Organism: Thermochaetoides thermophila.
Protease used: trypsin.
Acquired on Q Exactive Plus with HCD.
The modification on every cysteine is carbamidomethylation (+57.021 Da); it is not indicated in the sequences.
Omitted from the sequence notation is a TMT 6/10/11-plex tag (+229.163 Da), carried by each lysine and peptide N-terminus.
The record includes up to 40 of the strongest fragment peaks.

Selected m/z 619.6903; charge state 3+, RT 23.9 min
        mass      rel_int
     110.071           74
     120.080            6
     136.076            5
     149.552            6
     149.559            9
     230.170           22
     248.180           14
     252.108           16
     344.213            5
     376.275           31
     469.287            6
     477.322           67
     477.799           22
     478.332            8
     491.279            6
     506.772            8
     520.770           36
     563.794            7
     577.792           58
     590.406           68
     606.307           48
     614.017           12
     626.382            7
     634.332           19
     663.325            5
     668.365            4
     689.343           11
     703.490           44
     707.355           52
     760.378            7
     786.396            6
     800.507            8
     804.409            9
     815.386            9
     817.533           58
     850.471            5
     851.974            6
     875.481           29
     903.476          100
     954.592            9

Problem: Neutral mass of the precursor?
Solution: Multiplying (m/z − 1.00728) by 3 gives a neutral mass of 1856.049 Da.

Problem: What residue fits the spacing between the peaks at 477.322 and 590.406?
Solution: The gap equals 113.084 and corresponds to leucine or isoleucine (L/I), which has a residue mass of 113.084.

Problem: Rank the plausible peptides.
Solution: NFDTPVHNLLTK (0.99)

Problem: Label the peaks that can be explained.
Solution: imm. H at 110.071, imm. F at 120.080, whole tag at 230.170, internal HN at 252.108, b1 at 344.213, y1 at 376.275, y6-NH3++ at 469.287, y2 at 477.322, y6++ at 477.799, b2 at 491.279, b7++ at 520.770, b8++ at 577.792, y3 at 590.406, b3 at 606.307, prec-NH3+++ at 614.017, y9++ at 626.382, b9++ at 634.332, b4-H2O at 689.343, y4 at 703.490, b4 at 707.355, b5-H2O at 786.396, y5-NH3 at 800.507, b5 at 804.409, y5 at 817.533, a6 at 875.481, b6 at 903.476, y6 at 954.592

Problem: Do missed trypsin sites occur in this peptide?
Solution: No site was missed.

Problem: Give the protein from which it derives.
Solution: Phosphoglycolate phosphatase-like protein (CTHT_0051080, G0SDA5, Chaetomium thermophilum), residues 116 to 127.

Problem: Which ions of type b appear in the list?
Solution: b1, b2, b3, b4, b5, b6, b7, b8 and b9.